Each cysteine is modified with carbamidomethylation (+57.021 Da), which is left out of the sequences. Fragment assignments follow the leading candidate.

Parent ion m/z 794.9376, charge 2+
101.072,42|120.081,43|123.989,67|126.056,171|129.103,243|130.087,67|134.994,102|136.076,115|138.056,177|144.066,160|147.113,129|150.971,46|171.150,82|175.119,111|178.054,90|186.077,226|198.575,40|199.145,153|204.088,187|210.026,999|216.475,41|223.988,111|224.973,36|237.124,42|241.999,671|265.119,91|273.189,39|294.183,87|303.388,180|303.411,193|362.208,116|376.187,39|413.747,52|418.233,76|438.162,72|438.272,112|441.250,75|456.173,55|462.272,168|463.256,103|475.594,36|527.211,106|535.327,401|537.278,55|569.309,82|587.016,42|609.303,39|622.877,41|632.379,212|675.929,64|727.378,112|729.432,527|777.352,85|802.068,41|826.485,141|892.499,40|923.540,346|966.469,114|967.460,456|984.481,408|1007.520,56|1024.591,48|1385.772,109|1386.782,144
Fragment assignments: no ion series assigned
Shortlist: unassigned
Observed mass: 1587.861 Da

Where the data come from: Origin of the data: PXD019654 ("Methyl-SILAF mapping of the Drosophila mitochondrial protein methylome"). The biological source of the sample is Drosophila melanogaster. The peptides come from proteins digested with trypsin. Fragmentation was carried out by HCD.